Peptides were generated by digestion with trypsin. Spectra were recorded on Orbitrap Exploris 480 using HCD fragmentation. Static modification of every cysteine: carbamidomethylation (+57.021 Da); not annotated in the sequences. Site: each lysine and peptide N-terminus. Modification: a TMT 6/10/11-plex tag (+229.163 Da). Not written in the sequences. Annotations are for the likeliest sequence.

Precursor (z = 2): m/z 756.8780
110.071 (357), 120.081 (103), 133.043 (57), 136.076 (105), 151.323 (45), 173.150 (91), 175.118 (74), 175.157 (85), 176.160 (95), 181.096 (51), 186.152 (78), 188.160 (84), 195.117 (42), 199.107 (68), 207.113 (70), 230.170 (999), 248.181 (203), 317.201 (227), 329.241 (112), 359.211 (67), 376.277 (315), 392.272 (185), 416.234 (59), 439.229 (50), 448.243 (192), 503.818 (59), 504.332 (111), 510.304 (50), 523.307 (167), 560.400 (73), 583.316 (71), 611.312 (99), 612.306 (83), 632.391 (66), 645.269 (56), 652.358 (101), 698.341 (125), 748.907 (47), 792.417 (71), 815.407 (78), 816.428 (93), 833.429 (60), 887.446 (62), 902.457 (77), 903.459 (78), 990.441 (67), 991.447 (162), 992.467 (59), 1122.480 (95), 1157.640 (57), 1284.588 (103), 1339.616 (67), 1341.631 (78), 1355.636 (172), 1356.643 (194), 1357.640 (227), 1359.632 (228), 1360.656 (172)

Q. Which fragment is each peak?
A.
* 376.28 = y1+
* 523.31 = y2+
* 652.36 = y3+
* 815.41 = y4+
* 902.46 = y5+
* 317.20 = b1+
* 448.24 = b2+
* 611.31 = b3+
* 698.34 = b4+
* 990.44 = b6+
* 583.32 = a3+
* 136.08 = imm(Y)
* 230.17 = intact tag
* 903.46 = y5+ isotope

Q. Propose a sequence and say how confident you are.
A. {"SMYSYEM(ox)K": 0.99}

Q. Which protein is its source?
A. Complement C1q tumor necrosis factor-related protein 3 (C1QTNF3, Q9BXJ4), residues 191 to 198.

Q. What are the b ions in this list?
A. b1, b2, b3, b4 and b6.

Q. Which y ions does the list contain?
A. y1, y2, y3, y4 and y5.